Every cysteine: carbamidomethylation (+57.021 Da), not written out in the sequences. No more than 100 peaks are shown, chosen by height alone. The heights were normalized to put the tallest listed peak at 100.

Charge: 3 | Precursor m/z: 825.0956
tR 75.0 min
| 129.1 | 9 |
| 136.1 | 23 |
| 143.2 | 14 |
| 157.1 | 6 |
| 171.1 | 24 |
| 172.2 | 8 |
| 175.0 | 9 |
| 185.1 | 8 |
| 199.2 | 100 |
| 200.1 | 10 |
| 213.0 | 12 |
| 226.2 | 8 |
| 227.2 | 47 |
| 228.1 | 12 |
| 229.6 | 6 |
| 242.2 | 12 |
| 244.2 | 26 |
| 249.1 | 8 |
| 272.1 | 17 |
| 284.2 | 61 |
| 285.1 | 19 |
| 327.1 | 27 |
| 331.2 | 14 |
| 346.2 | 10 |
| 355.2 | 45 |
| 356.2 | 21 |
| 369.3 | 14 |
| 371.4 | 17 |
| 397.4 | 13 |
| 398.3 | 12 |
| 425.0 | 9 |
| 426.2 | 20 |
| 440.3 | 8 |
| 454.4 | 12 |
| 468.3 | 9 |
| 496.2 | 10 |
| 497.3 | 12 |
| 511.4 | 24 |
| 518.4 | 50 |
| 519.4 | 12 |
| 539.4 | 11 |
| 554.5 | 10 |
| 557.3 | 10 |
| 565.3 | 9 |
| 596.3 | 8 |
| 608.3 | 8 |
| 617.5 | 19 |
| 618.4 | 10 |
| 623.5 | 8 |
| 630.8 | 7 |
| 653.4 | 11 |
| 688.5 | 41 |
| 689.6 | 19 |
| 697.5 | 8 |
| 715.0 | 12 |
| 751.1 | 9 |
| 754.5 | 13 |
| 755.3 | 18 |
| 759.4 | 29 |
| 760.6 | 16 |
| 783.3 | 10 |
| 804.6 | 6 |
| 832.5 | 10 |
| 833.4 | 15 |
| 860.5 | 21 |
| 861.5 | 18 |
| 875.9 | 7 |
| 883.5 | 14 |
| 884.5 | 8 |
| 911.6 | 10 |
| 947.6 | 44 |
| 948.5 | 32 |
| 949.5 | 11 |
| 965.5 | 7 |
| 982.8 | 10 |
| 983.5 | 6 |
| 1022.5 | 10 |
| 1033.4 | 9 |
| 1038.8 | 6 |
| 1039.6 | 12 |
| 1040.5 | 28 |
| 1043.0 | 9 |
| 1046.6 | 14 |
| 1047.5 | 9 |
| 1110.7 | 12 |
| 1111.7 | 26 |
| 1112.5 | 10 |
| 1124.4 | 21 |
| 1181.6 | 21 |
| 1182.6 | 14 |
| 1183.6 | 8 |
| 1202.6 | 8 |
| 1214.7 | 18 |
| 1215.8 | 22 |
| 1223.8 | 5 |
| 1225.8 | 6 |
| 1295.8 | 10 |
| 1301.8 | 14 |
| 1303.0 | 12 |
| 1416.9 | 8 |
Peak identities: y1 +R (175.0) | y2 +P (272.1) | y4 +FV (518.4) | y5 +V (617.5) | y6 +A (688.5) | y7 +A (759.4) | y8 +T (860.5) | y9 +S (947.6) | y10 +V (1046.6) | y12 +PA (1214.7) | y12^2+ (608.3) | y13 +S (1301.8) | y14 +D (1416.9) | y21^2+ (1124.4) | b2 +IL (227.2) | b11^2+ (630.8) | b9-NH3 (1040.5) | a2 (199.2) | b20-H2O^2+ or y20^2+ (1043.0) | Y immonium (136.1) | y4 M+1 (519.4) | y6 M+1 (689.6) | y7 M+1 (760.6) | y10 M+1 (1047.5)
Top hit: ILYSTVDQHDSPAVSTAAVFVPR
Confidence: 0.99
Other contenders: nothing close
Theoretical neutral mass: 2472.2649 Da
Precursor mass error: +0.0 ppm
Share of listed intensity explained: 37%
Cleavages seen: 13 of 22
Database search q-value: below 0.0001
Observed mass: 2472.265 Da
Residues whose order the peaks leave open: Y3-H9, P12-A13, F20-V21

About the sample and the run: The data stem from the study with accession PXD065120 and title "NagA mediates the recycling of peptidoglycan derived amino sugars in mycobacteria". The sample comes from Mycolicibacterium smegmatis. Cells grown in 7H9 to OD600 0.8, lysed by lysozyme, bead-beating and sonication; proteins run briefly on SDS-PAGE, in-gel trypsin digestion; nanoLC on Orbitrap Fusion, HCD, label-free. Experimental condition: material: whole cells; medium: Middlebrook 7H9; time: mid-exponential phase (OD600 0.8); genotype: wild type. The digesting enzyme was trypsin. The mass spectrometer used for acquisition was Orbitrap Fusion. Fragment m/z values are accurate only to about 0.5.